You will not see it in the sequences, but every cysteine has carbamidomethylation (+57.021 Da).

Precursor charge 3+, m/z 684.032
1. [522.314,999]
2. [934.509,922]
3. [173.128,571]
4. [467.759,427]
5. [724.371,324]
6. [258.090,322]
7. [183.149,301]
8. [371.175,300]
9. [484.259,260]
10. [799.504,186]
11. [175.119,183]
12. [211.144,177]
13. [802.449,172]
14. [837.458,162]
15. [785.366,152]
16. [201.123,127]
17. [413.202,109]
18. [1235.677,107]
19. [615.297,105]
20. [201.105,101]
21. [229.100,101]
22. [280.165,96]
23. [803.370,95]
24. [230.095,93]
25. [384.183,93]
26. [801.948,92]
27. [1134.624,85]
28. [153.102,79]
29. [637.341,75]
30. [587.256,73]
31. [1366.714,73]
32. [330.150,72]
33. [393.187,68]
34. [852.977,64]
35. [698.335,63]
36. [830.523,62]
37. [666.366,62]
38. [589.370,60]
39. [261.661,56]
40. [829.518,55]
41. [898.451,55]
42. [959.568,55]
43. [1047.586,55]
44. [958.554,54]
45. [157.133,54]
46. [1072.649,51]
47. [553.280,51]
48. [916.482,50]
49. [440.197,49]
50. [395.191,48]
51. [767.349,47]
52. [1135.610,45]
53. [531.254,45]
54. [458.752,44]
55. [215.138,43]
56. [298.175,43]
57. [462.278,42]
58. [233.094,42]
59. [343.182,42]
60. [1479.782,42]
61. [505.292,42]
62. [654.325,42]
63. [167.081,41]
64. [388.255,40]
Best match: SLPCILMTSLPLSDPLHR - 99%
Modifications: only the fixed ones | Calculated mass: 2049.0751 Da | Matched intensity: 73% | Cleavages seen: 12 of 17 | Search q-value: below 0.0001 | From protein: histidine kinase (SPO3297, Q5LNB5) | Protein positions: 587-604 | Organism: Ruegeria pomeroyi | Neutral mass: 2049.074 Da | Order not shown by the fragments: S1-L2, C4-L6, P15-H17
Identified fragments:
- a2, 173.128
- y1, 175.119
- int. LP-CO, 183.149
- b2, 201.123
- int. LP, 211.144
- int. PC-CO, 230.095
- int. MT, 233.094
- int. PC, 258.090
- y4++, 261.661
- b3-H2O, 280.165
- b3, 298.175
- int. LPC, 371.175
- int. PLSD, 413.202
- b4-H2O, 440.197
- y8-H2O++, 458.752
- y8++, 467.759
- int. LPCI, 484.259
- y4-NH3, 505.292
- y4, 522.314
- b5-H2O, 553.280
- int. PCILM, 615.297
- y5, 637.341
- b6-H2O, 666.366
- y6, 724.371
- y7, 837.458
- b8-H2O, 898.451
- y8, 934.509
- y9, 1047.586
- y10, 1134.624
- y11, 1235.677
- y12, 1366.714

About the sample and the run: Organisms in this study: Alteromonas macleodii and Ruegeria pomeroyi DSS-3. Conditions of this sample: strain: DSS-3; material: cells; medium: glucose + acetate. Proteins were subjected to digestion with trypsin. Spectra from Orbitrap Fusion.